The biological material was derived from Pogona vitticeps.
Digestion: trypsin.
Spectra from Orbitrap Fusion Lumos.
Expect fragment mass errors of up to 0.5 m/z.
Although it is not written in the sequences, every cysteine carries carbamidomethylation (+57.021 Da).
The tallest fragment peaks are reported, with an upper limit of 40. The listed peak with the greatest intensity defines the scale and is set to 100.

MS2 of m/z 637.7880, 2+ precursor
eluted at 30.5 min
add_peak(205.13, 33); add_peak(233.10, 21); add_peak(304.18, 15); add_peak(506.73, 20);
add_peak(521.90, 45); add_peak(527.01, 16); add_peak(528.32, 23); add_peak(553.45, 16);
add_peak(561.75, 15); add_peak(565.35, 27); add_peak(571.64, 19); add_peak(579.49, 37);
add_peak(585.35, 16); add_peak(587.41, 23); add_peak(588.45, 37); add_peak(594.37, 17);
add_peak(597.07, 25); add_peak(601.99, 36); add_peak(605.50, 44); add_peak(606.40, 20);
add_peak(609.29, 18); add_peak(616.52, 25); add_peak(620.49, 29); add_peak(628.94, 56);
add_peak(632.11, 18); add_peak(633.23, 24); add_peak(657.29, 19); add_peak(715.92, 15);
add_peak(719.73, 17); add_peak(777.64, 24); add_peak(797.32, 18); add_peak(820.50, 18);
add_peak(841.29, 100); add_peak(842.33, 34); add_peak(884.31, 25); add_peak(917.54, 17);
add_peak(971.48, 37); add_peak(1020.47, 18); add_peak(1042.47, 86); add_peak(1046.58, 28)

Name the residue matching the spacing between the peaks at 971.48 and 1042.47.
The peaks are 70.99 apart, matching alanine (A) with residue mass 71.04.

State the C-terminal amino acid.
Valine [V].

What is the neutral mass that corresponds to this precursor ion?
(m/z − 1.00728) × 2 = 1273.561 Da.

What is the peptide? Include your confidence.
TMAEGKESEGHV - very strong, 99%

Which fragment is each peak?
528.32 [y5], 657.29 [y6], 971.48 [y9], 1042.47 [y10], 521.90 [y10(2+)], 587.41 [y11(2+)], 233.10 [b2], 304.18 [b3], 1020.47 [b10], 579.49 [b11(2+)], 205.13 [a2], 628.94 [p-H2O(2+)]